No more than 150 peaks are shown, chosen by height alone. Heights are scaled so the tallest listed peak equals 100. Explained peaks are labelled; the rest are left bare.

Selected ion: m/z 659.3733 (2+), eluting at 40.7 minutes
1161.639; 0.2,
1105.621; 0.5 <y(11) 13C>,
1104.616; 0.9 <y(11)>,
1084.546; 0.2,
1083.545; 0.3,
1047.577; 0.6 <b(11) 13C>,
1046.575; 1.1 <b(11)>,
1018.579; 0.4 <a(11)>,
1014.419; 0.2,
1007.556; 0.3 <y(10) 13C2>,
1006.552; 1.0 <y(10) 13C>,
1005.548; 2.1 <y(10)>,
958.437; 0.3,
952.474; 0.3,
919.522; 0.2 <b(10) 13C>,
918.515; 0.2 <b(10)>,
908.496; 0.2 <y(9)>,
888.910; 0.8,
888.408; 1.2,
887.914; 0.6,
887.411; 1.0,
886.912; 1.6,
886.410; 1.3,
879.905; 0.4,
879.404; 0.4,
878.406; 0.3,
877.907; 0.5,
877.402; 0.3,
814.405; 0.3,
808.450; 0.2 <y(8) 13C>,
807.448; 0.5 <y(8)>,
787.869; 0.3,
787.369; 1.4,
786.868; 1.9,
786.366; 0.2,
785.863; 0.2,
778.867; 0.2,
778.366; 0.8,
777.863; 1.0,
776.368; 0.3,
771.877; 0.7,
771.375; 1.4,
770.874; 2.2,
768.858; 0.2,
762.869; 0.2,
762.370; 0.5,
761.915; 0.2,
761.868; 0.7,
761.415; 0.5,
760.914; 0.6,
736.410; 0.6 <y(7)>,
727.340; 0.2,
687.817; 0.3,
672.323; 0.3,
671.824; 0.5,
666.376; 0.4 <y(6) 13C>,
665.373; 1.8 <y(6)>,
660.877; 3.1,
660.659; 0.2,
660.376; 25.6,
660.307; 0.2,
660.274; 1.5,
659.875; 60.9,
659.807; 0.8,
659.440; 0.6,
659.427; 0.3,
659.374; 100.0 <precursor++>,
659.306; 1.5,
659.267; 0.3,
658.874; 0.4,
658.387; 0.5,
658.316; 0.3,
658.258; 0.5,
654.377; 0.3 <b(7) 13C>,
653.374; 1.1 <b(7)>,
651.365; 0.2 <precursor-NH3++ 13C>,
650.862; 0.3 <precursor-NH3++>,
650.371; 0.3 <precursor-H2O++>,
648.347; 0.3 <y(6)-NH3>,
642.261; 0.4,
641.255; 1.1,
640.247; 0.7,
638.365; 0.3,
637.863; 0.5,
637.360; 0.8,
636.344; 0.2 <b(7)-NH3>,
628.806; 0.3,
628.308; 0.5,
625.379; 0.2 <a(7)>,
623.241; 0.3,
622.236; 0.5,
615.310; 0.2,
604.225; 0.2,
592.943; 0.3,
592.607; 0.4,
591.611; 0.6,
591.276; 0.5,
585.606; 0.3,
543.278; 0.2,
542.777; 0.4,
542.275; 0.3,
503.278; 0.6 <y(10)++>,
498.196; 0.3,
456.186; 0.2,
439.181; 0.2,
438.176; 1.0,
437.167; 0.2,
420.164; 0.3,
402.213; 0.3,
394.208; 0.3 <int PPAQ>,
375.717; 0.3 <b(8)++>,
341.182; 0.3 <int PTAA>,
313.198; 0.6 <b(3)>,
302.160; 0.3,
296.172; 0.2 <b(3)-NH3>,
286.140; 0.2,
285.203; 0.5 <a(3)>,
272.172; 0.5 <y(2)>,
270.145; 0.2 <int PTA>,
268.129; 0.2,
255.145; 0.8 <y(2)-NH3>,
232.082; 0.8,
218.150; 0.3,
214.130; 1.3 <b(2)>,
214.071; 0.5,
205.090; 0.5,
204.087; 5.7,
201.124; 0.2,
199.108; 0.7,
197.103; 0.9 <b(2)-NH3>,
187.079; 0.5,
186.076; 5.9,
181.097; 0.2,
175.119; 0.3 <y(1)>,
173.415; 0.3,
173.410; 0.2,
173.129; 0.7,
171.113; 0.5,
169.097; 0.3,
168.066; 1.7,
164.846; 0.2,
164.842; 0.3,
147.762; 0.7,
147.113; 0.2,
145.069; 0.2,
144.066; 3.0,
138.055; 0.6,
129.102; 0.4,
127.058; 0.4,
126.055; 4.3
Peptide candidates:
* GRVPTAAPPAQPR (prob. 0.99)
Mods: none
Calculated monoisotopic mass: 1316.7313 Da
Precursor mass error: +0.6 ppm
Bond coverage: 10 of 12
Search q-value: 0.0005
Organism: Homo sapiens
Observed mass: 1316.732 Da

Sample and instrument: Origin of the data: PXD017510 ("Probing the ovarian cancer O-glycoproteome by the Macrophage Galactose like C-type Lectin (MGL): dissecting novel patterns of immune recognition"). Species: Homo sapiens. Cell lysate or neuraminidase-treated conditioned medium digested with trypsin, C18 cleanup, neuraminidase, VVA lectin weak affinity chromatography enrichment of Tn glycopeptides, StageTip desalting; nanoLC Orbitrap Fusion with top-5 HCD and ETD fragmentation. Digestion was done with trypsin. Data were collected with HCD fragmentation on Orbitrap Fusion.